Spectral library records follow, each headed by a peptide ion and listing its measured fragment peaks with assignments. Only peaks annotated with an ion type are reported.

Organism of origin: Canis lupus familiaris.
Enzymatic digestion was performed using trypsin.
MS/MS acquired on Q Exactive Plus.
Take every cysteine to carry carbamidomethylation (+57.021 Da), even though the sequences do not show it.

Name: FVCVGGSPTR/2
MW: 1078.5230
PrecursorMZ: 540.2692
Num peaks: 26
112.0872 5 imm R-NH3
120.0809 100 imm F
129.1024 16 VG-CO internal
133.0432 52 imm C(cam)
157.0971 2 VG internal
167.0817 3 SP-H2O internal
171.1127 14 PT-CO internal
175.1190 32 y1
185.0919 2 SP internal
199.1077 3 PT internal
219.1493 69 a2
232.1114 37 VC-CO internal
247.1442 16 b2
259.1419 2 y5++
260.1066 10 VC internal
317.1261 3 CVG internal
356.1930 15 y3-NH3
373.2223 5 y3
379.1771 2 a3
407.1742 11 b3
460.2537 2 y4
517.2725 10 y5
574.2944 79 y6
673.3627 32 y7
815.3763 2 y8-H2O
833.3932 53 y8
Estimated probability: 0.99

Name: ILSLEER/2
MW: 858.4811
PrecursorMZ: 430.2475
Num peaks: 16
60.0451 3 imm S
84.0449 2 imm E-H2O
86.0969 100 imm L/I
102.0553 2 imm E
112.0871 1 imm R-NH3
173.1284 6 LS-CO internal
175.1189 12 y1
199.1805 26 a2
201.1235 5 LS internal
227.1754 6 b2
304.1615 9 y2
330.1668 1 SLE internal
433.2032 3 y3
546.2862 3 y4
633.3197 32 y5
746.4037 8 y6
Estimated probability: 0.99

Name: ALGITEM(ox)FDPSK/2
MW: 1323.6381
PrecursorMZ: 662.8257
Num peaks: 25
102.0554 4 imm E
120.0809 26 imm F
129.1023 25 y1-H2O
147.1128 23 y1
157.1335 100 a2
185.1284 49 b2
234.1450 11 y2
242.1499 56 b3
254.1499 8 GIT-H2O internal
272.1610 5 GIT internal
331.1974 85 y3
360.1562 4 FDP internal
378.1334 3 TEM(ox) internal
410.1349 7 M(ox)FD internal
446.2252 11 y4
593.2941 9 y5
676.3345 8 y6-CH4SO
740.3326 9 y6
805.3721 6 y7-CH4SO
869.3690 6 y7
906.4205 35 y8-CH4SO
970.4188 25 y8
1019.5049 4 y9-CH4SO
1076.5264 20 y10-CH4SO
1140.5220 10 y10
Estimated probability: 0.99

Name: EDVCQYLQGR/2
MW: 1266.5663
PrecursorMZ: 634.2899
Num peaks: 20
88.0397 6 imm D
101.0712 12 imm Q
102.0554 13 a1
112.0872 7 imm R-NH3
133.0431 46 imm C(cam)
136.0758 100 imm Y
175.1189 56 y1
217.0816 20 a2
232.1404 35 y2
245.0767 53 b2
360.1987 29 y3
452.1605 8 CQY internal
454.2078 7 y7-NH3++
462.7218 4 y7++
473.2839 38 y4
486.1662 4 b4-H2O
636.3459 54 y5
764.4042 35 y6
924.4329 47 y7
1023.5051 8 y8
Estimated probability: 0.99